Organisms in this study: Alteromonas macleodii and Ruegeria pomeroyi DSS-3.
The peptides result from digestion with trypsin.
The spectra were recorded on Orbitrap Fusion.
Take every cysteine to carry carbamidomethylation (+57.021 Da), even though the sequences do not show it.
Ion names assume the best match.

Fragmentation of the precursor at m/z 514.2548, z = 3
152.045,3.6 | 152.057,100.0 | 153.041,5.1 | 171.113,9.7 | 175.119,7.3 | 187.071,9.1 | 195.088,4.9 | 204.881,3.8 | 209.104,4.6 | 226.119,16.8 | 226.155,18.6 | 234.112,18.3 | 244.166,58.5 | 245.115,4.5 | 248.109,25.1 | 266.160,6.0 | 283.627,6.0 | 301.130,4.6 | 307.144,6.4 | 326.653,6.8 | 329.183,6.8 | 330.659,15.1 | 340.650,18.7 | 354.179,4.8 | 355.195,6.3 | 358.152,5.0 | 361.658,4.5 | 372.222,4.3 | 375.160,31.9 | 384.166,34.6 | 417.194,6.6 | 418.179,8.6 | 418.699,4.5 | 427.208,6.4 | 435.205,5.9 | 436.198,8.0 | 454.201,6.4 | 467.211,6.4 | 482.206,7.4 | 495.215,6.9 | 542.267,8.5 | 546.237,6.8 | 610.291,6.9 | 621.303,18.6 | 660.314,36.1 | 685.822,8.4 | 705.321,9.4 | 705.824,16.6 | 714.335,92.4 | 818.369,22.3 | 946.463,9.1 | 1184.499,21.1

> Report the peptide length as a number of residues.
A total of 14 residues.

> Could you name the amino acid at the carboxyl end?
Lysine, symbol K.

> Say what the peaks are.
{"714.335": "y13^2", "244.166": "y2", "818.369": "y7", "621.303": "y11^2", "226.155": "y2-18", "705.824": "y13-17^2", "171.113": "b2", "705.321": "y13-18^2", "946.463": "y8", "542.267": "y9^2", "685.822": "y12^2", "355.195": "y3-17", "372.222": "y3"}

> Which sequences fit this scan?
IGEGTHKEGMEQPK 0.90

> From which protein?
Glucose/Sorbosone dehydrogenase domain-containing protein (SPO1940, Q5LS30, Ruegeria pomeroyi), residues 270 to 283.

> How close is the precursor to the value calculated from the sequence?
Using the theoretical m/z of 514.2523, one obtains an error of +4.8 ppm.

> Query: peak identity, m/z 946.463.
m/z 946.463 is identified as y8, representing the last 8 residues (KEGMEQPK), charge 1+.